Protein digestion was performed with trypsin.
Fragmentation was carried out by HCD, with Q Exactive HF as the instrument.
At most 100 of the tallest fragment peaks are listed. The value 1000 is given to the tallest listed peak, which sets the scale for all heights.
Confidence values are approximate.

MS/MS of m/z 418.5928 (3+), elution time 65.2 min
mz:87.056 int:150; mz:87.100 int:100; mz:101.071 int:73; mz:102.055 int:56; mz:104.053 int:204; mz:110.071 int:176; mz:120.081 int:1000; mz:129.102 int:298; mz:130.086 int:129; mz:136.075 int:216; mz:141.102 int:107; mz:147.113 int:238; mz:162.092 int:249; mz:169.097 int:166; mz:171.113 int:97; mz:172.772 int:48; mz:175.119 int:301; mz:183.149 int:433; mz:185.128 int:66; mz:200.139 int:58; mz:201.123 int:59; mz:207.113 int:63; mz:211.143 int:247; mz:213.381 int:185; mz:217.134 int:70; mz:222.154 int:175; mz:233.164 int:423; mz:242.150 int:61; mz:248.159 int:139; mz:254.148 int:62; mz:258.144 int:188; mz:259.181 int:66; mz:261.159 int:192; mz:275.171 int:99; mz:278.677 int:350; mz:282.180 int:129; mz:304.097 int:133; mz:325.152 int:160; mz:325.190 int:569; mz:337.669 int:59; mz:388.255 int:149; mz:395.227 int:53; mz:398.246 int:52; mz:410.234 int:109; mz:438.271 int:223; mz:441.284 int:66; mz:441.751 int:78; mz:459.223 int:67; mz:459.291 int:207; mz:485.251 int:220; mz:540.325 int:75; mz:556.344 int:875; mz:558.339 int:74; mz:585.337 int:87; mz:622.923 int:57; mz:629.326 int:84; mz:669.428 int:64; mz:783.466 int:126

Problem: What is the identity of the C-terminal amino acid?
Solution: Lysine (K).

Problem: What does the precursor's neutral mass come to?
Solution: Neutral mass: 1252.757 Da; formula: (m/z − 1.00728) × 3.

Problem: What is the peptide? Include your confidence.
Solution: IFPINLPALQK
Estimated confidence: 99%
Other contenders: none

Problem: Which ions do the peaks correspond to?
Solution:
  147.113 y1
  275.171 y2
  388.255 y3
  459.291 y4
  556.344 y5
  278.677 y5^2+
  669.428 y6
  783.466 y7
  261.159 b2
  585.337 b5
  129.102 y1-H2O
  130.086 y1-NH3
  258.144 y2-NH3
  441.284 y4-H2O
  233.164 a2
  141.102 internal PA-CO
  169.097 internal PA
  183.149 internal PI-CO
  185.128 internal AL
  211.143 internal PI
  242.150 internal LQ
  282.180 internal LPA
  438.271 internal PINL
  87.056 N immonium
  101.071 Q immonium
  120.081 F immonium